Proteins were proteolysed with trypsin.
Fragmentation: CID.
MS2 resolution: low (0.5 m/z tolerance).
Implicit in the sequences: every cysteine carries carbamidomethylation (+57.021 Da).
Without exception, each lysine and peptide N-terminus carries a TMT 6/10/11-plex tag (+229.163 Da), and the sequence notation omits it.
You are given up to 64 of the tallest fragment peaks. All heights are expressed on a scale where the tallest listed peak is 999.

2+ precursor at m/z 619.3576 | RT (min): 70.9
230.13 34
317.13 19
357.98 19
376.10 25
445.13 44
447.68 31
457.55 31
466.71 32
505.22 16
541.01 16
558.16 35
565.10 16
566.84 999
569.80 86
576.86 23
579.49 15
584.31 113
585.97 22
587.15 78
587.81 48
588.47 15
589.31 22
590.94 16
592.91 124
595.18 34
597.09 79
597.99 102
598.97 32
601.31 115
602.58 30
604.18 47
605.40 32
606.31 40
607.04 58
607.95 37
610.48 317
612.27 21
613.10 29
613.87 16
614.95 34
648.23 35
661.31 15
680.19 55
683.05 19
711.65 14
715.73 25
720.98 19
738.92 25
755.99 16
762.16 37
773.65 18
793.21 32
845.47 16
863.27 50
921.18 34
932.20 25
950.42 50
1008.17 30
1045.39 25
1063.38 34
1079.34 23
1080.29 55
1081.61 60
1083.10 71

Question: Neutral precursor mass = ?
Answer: 1236.701 Da, calculated as (m/z − 1.00728) × 2.

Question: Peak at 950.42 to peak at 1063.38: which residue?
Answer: The residue mass of leucine or isoleucine (L/I) is 113.08, which matches the gap of 112.96.

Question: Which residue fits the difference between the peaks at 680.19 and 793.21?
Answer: The gap is 113.02, which matches leucine or isoleucine (L/I), residue mass 113.08.

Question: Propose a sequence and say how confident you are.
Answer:
#1 SQLGFTSIR	firm

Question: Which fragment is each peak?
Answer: b(2) (445.13) | b(3) (558.16) | b(4)-H2O (597.09) | precursor-H2O 2+ (610.48) | y(6) (680.19) | b(5) (762.16) | y(7) (793.21) | b(6) (863.27) | b(7) (950.42) | b(8)-H2O (1045.39) | b(8) (1063.38)

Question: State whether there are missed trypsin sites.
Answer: No missed sites.

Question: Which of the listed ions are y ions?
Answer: y6 and y7.

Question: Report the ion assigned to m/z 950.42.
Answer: The peak at m/z 950.42 is b(7): the first 7 residues (SQLGFTS), charge 1+.